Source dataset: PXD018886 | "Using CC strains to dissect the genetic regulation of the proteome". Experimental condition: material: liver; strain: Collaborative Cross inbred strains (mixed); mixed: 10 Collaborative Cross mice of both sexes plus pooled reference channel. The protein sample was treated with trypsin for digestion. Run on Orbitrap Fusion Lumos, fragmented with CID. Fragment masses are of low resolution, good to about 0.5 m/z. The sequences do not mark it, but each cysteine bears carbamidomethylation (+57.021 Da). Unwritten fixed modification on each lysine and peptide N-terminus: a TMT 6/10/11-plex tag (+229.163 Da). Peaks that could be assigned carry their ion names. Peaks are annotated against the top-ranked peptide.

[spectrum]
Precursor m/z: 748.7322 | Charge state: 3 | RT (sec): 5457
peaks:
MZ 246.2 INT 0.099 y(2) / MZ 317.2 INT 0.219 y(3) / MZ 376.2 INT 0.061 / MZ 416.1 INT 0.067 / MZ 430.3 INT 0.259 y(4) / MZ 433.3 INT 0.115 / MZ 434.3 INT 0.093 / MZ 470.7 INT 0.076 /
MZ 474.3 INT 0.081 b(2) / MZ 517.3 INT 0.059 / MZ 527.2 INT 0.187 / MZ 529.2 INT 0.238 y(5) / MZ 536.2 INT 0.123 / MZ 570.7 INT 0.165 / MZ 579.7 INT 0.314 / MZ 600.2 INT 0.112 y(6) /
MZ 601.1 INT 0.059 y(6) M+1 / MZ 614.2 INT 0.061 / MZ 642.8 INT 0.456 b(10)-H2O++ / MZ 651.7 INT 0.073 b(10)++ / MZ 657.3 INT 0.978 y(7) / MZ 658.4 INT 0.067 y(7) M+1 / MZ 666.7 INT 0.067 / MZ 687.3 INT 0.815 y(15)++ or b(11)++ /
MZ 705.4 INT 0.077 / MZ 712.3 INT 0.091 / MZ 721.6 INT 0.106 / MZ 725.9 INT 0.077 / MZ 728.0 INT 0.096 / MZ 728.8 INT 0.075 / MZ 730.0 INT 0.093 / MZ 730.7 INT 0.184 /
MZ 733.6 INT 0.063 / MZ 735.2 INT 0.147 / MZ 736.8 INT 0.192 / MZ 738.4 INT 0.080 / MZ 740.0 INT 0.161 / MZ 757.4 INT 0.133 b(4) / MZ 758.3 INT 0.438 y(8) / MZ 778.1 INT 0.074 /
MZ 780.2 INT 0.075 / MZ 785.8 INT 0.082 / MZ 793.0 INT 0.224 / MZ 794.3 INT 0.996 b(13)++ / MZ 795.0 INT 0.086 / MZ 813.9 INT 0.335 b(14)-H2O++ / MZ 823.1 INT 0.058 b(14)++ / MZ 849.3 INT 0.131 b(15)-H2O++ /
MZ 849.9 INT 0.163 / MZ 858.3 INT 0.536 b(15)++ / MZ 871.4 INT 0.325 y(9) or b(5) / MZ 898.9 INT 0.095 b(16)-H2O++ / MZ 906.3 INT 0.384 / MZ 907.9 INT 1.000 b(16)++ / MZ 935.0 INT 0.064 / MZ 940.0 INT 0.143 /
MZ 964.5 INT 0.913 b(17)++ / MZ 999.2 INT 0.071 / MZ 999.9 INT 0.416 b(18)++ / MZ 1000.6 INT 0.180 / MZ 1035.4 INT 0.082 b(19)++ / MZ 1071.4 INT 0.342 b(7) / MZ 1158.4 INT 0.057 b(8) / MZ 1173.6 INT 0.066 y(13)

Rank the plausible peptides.
1) EDPWNSISSGALTGAVLAAR (near certain, 99%)

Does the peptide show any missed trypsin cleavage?
Count: 0.

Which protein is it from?
Mitochondrial import inner membrane translocase subunit Tim17-B (Timm17b, Q9Z0V7), residues 87 to 106.